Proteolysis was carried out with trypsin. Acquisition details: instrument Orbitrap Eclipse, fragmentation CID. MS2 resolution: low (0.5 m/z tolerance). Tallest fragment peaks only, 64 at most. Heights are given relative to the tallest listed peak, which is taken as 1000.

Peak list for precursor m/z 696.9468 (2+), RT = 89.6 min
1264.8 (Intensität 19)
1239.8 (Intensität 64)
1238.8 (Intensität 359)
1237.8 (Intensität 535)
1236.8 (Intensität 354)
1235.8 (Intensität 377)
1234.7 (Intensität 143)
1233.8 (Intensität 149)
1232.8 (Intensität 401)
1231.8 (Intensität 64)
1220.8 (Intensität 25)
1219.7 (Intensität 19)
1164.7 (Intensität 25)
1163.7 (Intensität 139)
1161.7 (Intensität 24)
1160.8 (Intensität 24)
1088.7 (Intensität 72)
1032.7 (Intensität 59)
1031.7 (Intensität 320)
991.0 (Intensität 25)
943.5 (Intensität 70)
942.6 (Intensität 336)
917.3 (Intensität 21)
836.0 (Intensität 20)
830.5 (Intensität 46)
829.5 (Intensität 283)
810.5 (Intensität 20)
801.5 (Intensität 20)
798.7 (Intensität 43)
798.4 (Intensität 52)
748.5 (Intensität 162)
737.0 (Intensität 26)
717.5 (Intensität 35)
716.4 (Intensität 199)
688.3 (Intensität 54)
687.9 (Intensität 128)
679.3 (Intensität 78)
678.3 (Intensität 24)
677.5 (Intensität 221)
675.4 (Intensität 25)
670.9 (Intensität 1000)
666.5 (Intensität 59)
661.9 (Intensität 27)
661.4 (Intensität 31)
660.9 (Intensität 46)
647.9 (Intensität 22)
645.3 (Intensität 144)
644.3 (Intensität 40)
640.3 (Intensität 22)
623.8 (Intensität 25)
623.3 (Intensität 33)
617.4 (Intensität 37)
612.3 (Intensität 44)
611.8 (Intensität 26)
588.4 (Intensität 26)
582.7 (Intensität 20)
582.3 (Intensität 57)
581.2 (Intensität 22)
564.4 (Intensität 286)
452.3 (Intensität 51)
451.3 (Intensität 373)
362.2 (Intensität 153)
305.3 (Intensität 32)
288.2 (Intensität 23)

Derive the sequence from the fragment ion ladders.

The precursor m/z of 696.9468 at charge 2+ translates to a neutral mass of 1391.879 Da.

y series, C-terminal residue first, counted from water plus a proton (19.018):
y1 451.3: +432.3 = K(+304.21)
y2 564.4: +113.1 = L/I
y3 677.5: +113.1 = L/I
y4 748.5: +71.0 = A
y6 1031.7: +283.2 = tentatively P + W, order unknown
From the last y ion to the whole peptide (MH+): 361.2 = G with the terminal +304.21

For the b series, read from the N-terminus and start from a proton (1.007):
b1 362.2: +361.2 = G with the terminal +304.21
b3 645.3: +283.1 = tentatively P + W, order unknown
b4 716.4: +71.1 = A
b5 829.5: +113.1 = L/I
b6 942.6: +113.1 = L/I
End of the b ladder to MH+ - H2O: 432.3 = K(+304.21)

That gives (tmtpro)-G(283.1 Da)ALLK(tmtpro); these steps do not settle the rest. Any L could be I.

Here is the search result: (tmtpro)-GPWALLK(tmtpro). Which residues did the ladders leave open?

283.1: PW, 283.132 by calculation
The whole peptide comes to 1391.879 Da, against 1391.879 measured.

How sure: confident, 99%
Fragment matches: 362.2 b1 | 451.3 y1 | 452.3 y1+i | 564.4 y2 | 617.4 a3 | 645.3 b3 | 677.5 y3 | 678.3 y3+i | 687.9 precursor-H2O^2 | 716.4 b4 | 717.5 b4+i | 748.5 y4 | 801.5 a5 | 829.5 b5 | 830.5 b5+i | 942.6 b6 | 943.5 b6+i | 1031.7 y6 | 1032.7 y6+i